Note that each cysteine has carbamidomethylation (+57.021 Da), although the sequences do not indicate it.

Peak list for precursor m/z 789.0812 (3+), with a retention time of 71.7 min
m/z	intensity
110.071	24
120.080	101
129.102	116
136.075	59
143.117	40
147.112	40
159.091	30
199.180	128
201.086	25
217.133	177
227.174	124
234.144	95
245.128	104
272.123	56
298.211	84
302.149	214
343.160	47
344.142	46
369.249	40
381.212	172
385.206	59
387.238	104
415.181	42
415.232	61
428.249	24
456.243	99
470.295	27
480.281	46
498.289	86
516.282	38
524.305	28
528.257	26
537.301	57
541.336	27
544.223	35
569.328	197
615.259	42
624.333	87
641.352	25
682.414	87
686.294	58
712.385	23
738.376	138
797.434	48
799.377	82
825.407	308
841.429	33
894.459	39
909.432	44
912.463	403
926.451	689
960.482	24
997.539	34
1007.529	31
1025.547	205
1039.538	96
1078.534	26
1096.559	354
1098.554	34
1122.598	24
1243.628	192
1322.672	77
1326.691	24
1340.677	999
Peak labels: 147.112: y1 +K, 234.144: y2 +S, 381.212: y3 +F, 480.281: y4 +V, 537.301: y5 +G, 624.333: y6 +S, 738.376: y7 +N, 825.407: y8 +S, 926.451: y9 +T, 1039.538: y10 +I, 1096.559: y11 +G, 1243.628: y12 +F, 1340.677: y13 +P, 227.174: b2 +LL, 298.211: b3 +A, 369.249: b4 +A, 498.289: b5 +E, 569.328: b6 +A, 682.414: b7 +I, 797.434: b8 +D, 912.463: b9 +D, 1025.547: b10 +I, 1122.598: b11 +P, 1326.691: b13 +FG, 129.102: y1-H2O, 909.432: y9-NH3, 1322.672: y13-H2O, 894.459: b9-H2O, 1007.529: b10-H2O, 199.180: a2, 470.295: a5, 541.336: a6, 201.086: internal AE, 217.133: internal PF-CO, 245.128: internal PF, 272.123: internal AAE, 302.149: internal PFG, 343.160: internal AAEA, 344.142: internal IDD, 385.206: internal LAAE, 415.181: internal AIDD, 415.232: internal IPFG, 516.282: internal PFGIT, 120.080: imm F
Putative peptide: LLAAEAIDDIPFGITSNSGVFSK - confident
Mods: none
Chemical formula: C107H169N25O35
Precursor error: +0.2 ppm
Bonds covered: 21 of 22
From protein: Protein disulfide-isomerase (P4hb, P09103)
Protein positions: 175-197

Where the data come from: Sample: Mus musculus. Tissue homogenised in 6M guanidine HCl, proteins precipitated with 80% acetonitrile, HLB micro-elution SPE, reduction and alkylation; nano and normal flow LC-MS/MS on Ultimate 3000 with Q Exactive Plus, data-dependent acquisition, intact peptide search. Sample details: extract: 80% acetonitrile supernatant, HLB solid phase extraction, reduced and alkylated peptides. Digestion protocol: none (no protease).